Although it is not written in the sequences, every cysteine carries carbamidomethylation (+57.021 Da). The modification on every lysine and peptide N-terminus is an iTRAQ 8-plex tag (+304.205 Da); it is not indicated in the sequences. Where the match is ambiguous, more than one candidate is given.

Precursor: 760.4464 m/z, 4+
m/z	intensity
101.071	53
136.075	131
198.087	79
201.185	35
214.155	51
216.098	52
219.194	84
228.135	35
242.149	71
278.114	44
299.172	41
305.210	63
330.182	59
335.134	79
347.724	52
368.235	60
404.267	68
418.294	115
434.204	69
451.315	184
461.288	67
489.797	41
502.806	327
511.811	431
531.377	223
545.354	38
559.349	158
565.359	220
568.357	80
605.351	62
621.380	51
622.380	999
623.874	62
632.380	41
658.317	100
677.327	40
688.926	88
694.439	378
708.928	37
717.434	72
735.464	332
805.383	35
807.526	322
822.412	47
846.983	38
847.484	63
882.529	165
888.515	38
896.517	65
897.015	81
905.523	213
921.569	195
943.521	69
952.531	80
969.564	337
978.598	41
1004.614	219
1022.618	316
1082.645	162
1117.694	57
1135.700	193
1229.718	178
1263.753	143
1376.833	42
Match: LLYINTIQIGYNVFLSFLGNK
Conf.: 99%
Formula: C131[13C]14H228N32[15N]2O36
Precursor error: +3.3 ppm
Explained intensity: 70%
Observed mass: 3037.756 Da
Residues whose order the peaks leave open: G10-V13
Peak assignments: imm. Q = 101.071, imm. Y = 136.075, internal-NT-H2O = 198.087, internal-IQ-CO = 214.155, internal-NT = 216.098, internal-IN = 228.135, internal-IQ = 242.149, internal-YN = 278.114, internal-QIG = 299.172, tag ion = 305.210, internal-GYN = 335.134, y4++ = 368.235, b1+ = 418.294, internal-GYNV = 434.204, y1+ = 451.315, b2+ = 531.377, y2+ = 565.359, y3-NH3+ = 605.351, y3+ = 622.380, b3+ = 694.439, y4+ = 735.464, b4+ = 807.526, y5+ = 882.529, b5+ = 921.569, y14-H2O++ = 943.521, y14++ = 952.531, y6+ = 969.564, b6-H2O+ = 1004.614, b6+ = 1022.618, y7+ = 1082.645, b7-H2O+ = 1117.694, b7+ = 1135.700, y8+ = 1229.718, b8+ = 1263.753, b9+ = 1376.833

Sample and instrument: The sample under study is from Phaeodactylum tricornutum. Experimental condition: material: cells. Protease used: trypsin. The mass spectrometer used for acquisition was LTQ Orbitrap Velos.